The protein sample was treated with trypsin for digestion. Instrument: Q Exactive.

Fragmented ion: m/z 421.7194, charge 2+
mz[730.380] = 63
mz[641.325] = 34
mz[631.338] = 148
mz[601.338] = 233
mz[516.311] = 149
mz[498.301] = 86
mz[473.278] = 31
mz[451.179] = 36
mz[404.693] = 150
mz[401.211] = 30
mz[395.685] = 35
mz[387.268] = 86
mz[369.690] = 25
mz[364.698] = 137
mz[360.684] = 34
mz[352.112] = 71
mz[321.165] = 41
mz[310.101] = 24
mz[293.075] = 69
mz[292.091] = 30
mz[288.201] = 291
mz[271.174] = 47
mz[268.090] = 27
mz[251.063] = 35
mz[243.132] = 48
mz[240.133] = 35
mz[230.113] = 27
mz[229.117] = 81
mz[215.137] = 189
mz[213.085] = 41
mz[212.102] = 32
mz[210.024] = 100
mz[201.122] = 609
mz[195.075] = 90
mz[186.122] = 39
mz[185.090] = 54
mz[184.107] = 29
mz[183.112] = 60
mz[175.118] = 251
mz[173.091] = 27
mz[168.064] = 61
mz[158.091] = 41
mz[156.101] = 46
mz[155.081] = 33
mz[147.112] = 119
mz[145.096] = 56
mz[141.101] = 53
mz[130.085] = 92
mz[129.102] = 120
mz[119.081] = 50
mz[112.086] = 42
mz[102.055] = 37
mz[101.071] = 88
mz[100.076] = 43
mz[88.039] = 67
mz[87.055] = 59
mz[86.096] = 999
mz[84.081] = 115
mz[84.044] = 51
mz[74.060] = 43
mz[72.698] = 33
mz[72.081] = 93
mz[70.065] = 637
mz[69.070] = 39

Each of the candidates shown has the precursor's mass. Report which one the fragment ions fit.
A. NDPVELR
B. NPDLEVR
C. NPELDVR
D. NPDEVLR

(D)
Tally of matched b and y ions: 4 for A, 5 for B, 4 for C and 7 for D.

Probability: 0.99
Fragment assignments: 70.065 = immonium P, 72.081 = immonium V, 84.044 = immonium E-H2O, 86.096 = immonium L/I, 87.055 = a1, 88.039 = immonium D, 102.055 = immonium E, 112.086 = immonium R-NH3, 158.091 = y1-NH3, 175.118 = y1, 184.107 = a2, 185.090 = internal-PD-CO, 195.075 = b2-NH3, 201.122 = internal-EV-CO, 212.102 = b2, 213.085 = internal-PD, 229.117 = internal-EV, 271.174 = y2-NH3, 288.201 = y2, 310.101 = b3-NH3, 364.698 = y6²⁺, 387.268 = y3, 498.301 = y4-H2O, 516.311 = y4, 631.338 = y5